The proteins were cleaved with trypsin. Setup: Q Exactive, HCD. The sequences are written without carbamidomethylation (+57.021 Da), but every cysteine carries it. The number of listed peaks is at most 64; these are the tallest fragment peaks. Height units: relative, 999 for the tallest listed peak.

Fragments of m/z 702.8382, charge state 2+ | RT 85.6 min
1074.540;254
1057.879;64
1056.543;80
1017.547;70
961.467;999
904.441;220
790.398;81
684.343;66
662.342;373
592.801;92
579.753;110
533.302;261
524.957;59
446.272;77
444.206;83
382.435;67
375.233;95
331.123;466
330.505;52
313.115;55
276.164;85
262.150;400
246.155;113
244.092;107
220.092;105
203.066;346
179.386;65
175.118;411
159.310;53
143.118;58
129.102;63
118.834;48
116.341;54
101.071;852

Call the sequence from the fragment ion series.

The precursor at m/z 702.8382 with charge 2+ has a neutral mass of 1403.662 Da.

y series read C-terminus first; origin at water plus a proton (19.018):
y1 175.118: +156.100 = R
y2 262.150: +87.032 = S
y3 375.233: +113.083 = L/I
y4 446.272: +71.039 = A
y5 533.302: +87.030 = S
y6 662.342: +129.040 = E
y7 790.398: +128.056 = Q
y8 904.441: +114.043 = N
y9 961.467: +57.026 = G
y10 1074.540: +113.073 = L/I
End of the y ladder to MH+: 330.13 = a stretch of undetermined residues

b ladder (N-terminus first), start = proton (1.007):
b2 203.066: +202.059 = a gap consistent with A + M, or D + S
b3 331.123: +128.057 = Q
b4 444.206: +113.083 = L/I

Sequence with mass gaps: [202.059]QLGNQESALSR. L is written for L/I.

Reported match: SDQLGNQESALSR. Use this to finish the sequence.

The gap of 202.059 is SD, calculated 202.059.
The peptide's calculated mass is 1403.664 Da.

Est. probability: 99%
Ion assignments:
- 101.071: immonium Q
- 175.118: y1
- 203.066: b2
- 244.092: int. DQ
- 262.150: y2
- 313.115: b3-H2O
- 331.123: b3
- 375.233: y3
- 444.206: b4
- 446.272: y4
- 533.302: y5
- 592.801: y11-H2O++
- 662.342: y6
- 790.398: y7
- 904.441: y8
- 961.467: y9
- 1056.543: y10-H2O
- 1074.540: y10